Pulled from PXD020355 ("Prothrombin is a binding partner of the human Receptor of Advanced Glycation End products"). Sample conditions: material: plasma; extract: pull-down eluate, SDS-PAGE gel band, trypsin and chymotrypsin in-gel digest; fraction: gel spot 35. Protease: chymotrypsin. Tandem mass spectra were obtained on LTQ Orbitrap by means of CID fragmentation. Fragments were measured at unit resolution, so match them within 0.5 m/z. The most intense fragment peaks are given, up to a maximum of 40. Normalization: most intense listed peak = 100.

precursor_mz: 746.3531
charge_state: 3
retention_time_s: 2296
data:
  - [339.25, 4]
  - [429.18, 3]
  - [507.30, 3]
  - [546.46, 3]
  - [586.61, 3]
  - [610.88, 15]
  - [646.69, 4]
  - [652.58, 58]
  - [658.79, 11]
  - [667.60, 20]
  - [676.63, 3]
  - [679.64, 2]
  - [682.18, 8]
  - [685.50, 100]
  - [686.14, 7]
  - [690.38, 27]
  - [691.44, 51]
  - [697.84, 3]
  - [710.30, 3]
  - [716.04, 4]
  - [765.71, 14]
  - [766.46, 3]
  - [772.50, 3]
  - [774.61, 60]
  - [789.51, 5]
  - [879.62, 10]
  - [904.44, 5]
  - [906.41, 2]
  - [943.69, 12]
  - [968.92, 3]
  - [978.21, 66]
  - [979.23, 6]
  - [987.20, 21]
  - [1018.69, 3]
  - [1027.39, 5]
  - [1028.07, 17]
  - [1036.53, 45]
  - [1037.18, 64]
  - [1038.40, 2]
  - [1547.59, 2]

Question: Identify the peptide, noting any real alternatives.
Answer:
1. IDC[+57.0215]EKMENAELDVPIQSVF (0.99)

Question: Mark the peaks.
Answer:
690.38 → y6
789.51 → y7
904.44 → y8
906.41 → b7
546.46 → b9(2+)
610.88 → b10(2+)
667.60 → b11(2+)
1547.59 → b13
774.61 → b13(2+)
879.62 → b15(2+)
943.69 → b16(2+)
987.20 → b17(2+)
1036.53 → b18(2+)
772.50 → y7-NH3
716.04 → b12-H2O(2+)
978.21 → b17-H2O(2+)
765.71 → b13-H2O(2+) or b13-NH3(2+)

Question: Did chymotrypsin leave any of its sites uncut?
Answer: 1 left uncut: after L11.

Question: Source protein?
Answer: Thrombospondin-1 (THBS1, P07996), residues 169 to 187.

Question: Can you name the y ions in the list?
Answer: y6, y7 and y8.